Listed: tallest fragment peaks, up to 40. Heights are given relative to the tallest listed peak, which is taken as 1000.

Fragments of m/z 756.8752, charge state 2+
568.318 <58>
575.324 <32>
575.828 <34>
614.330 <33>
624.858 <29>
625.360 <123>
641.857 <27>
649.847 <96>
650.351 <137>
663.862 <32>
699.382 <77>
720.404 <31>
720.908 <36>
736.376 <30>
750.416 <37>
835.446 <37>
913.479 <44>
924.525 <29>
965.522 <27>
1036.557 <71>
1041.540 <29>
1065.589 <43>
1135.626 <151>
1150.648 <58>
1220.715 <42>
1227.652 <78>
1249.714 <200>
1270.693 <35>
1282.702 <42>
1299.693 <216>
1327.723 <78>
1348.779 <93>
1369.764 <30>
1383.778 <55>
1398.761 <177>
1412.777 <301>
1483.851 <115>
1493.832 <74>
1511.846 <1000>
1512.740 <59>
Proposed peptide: LGDDAQYFQVSAAK [0.60]
Peak annotations: [(750.416, "y7"), (913.479, "y8"), (1041.540, "y9"), (1512.740, "parent")]

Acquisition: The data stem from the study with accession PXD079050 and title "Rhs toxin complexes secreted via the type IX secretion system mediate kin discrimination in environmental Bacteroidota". Organism(s): Chryseobacterium nematophagum. Sample details: material: culture supernatant (secreted proteins); time: overnight culture; extract: TCA precipitation. The sample was digested using trypsin. Acquisition instrument: timsTOF HT.